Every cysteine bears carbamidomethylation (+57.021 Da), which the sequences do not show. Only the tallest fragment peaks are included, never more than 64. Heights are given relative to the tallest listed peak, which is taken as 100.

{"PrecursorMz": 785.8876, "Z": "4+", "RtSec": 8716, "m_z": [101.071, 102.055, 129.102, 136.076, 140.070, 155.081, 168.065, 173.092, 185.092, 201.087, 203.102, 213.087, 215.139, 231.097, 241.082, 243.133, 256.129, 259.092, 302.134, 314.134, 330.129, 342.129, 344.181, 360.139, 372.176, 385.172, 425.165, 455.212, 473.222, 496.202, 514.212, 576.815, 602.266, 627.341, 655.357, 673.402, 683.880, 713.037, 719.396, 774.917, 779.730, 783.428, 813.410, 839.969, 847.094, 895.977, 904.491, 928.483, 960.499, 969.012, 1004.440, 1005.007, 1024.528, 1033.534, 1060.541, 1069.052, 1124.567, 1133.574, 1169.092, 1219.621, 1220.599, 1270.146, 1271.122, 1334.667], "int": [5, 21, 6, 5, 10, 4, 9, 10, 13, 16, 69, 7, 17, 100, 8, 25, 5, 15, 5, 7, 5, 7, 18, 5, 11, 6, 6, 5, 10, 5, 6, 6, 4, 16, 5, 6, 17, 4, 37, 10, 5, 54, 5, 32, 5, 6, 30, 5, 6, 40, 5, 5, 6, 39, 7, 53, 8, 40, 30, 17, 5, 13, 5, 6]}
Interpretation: TELEETTAEAEEEIQALTAHRDEIQRK
Estimated probability: 0.99
Elemental formula: C130H214N38O52
Monoisotopic mass: 3139.5269 Da
Mass error: -1.8 ppm
Explained intensity: 90%
Backbone bonds with an ion: 18 of 26
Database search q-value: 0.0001
Taxon: Homo sapiens
Peak annotations: b2 231.10, a2 203.10, y13²⁺ 783.43, y18²⁺ 1069.05, y16²⁺ 969.01, y19²⁺ 1133.57, y17²⁺ 1033.53, y12²⁺ 719.40, y14²⁺ 839.97, y20²⁺ 1169.09, y15²⁺ 904.49, EL internal 243.13, Imm-E 102.06, b3 344.18, y21²⁺ 1219.62, LT internal 215.14, y11²⁺ 683.88, AE internal 201.09, y10²⁺ 627.34, EE internal 259.09, y22²⁺ 1270.15, ELE internal 372.18, y13-NH3²⁺ 774.92, TA internal 173.09, b4 473.22, y19-H2O²⁺ 1124.57, EE-H2O internal 241.08, b2-H2O 213.09, EET-H2O internal 342.13, y18-NH3²⁺ 1060.54, y1-H2O 129.10, y9²⁺ 576.82, y23²⁺ 1334.67, y17-H2O²⁺ 1024.53, y15-NH3²⁺ 895.98, y5 673.40, y16-NH3²⁺ 960.50, b4-H2O 455.21, y22³⁺ 847.09, y20³⁺ 779.73, TAE internal 302.13, EAE internal 330.13, EET internal 360.14, y21³⁺ 813.41, Imm-Q 101.07, b9 1004.44, y18³⁺ 713.04, b5 602.27, TA-H2O internal 155.08

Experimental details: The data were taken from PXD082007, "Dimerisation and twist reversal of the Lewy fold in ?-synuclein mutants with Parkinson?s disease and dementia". Sample source (organism): Homo sapiens. Conditions of this sample: material: brain; extract: sarkosyl-insoluble fraction; method: label-free LC-MS/MS, Q Exactive Plus. Protease used: trypsin. The technique used to fragment the peptides was HCD.